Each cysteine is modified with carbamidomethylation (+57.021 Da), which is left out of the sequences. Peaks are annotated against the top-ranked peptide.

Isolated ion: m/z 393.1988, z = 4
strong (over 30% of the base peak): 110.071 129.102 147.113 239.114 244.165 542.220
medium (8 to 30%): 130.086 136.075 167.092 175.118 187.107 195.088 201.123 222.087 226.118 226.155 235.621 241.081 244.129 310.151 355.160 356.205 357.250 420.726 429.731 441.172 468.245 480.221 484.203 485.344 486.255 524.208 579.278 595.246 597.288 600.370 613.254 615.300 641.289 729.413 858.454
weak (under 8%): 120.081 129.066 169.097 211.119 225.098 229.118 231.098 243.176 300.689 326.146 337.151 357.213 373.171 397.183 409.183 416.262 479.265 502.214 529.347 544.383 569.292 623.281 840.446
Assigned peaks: y(1) +K (147.113), y(2) +P (244.165), y(3) +I (357.250), y(4) +K (485.344), y(4)++ (243.176), y(5) +D (600.370), y(5)++ (300.689), y(6) +E (729.413), y(7) +E (858.454), y(7)++ (429.731), y(8)++ +V (479.265), b(3) +ATH (310.151), b(4) +S (397.183), b(6) +TD (613.254), y(1)-H2O (129.102), y(1)-NH3 (130.086), y(2)-H2O (226.155), y(6)-H2O++ (356.205), y(7)-H2O (840.446), y(7)-H2O++ (420.726), b(5)-H2O (480.221), b(6)-H2O (595.246), int. THS (326.146), int. EDK-H2O (355.160), int. DKI (357.213), int. EDK (373.171), int. HSTD (441.172), int. EDKI (486.255), int. EEDK (502.214), immonium H (110.071)
First choice: ATHSTDVEEDKIPK - 0.99
Formula: C66H108N18O26 | Mass error: -1.3 ppm | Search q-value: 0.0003 | From protein: S-arrestin (SAG, P08168) | Protein positions: 153-166 | Protein's organism: Bos taurus | Measured neutral mass: 1568.766 Da | Termini: one end was not made by the enzyme

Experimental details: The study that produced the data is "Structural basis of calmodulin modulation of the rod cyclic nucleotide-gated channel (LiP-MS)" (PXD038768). Taxonomy: Bos taurus. Recorded for this sample: material: rod outer segment membranes. The protease here was trypsin. MS2 spectra: HCD, acquired on Orbitrap Exploris 480.